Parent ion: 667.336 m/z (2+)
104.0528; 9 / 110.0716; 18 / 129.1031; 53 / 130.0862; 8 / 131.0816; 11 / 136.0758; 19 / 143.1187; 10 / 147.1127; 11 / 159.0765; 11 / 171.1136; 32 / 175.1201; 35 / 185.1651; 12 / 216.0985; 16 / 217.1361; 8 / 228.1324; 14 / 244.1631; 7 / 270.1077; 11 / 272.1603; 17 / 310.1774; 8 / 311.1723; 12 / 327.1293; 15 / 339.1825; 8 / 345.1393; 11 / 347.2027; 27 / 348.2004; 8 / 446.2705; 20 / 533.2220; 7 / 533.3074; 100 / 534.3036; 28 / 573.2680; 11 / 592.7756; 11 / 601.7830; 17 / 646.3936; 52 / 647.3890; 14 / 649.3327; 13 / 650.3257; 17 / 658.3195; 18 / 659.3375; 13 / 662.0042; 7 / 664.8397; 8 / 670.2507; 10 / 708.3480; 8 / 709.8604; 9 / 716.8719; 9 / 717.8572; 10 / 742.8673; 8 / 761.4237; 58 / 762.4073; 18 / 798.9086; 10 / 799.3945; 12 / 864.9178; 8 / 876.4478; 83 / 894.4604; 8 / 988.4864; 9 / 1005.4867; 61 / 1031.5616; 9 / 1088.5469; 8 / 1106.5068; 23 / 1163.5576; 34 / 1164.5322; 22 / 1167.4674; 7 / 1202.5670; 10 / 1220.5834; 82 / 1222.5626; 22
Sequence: IGGTEDDISVTAR
Match confidence: high
PTMs: none
Monoisotopic mass: 1332.6521 Da
Explained intensity: 56%
Cleavages seen: 11 of 12
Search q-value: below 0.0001
Protein's organism: Acididesulfobacillus acetoxydans
Precursor neutral mass: 1332.657 Da
Residues the ladder does not order: T11-A12
Annotation: 533.31 -> y(5); 876.45 -> y(8); 1220.58 -> y(12); 1005.49 -> y(9); 761.42 -> y(7); 646.39 -> y(6); 175.12 -> y(1); 1163.56 -> y(11); 171.11 -> b(2); 347.20 -> y(3); 446.27 -> y(4); 272.16 -> internal VTA; 601.78 -> y(12)-H2O^2; 216.10 -> internal GGT; 228.13 -> b(3); 311.17 -> b(4)-H2O; 131.08 -> internal GT-CO; 345.14 -> internal GGTE; 159.08 -> internal GT; 143.12 -> a(2); 1202.57 -> y(12)-H2O

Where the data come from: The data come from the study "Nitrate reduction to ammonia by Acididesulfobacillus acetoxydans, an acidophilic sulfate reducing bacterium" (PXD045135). Sample: Acididesulfobacillus acetoxydans. Sample details: strain: DSM 29876; material: cells; medium: anoxic basal medium with glycerol and yeast extract; time: mid-exponential phase; treatment: nitrate as electron acceptor (20 mM nitrate). Digestion enzyme: trypsin. Instrument used: Orbitrap Exploris 480. Fragmentation used: HCD.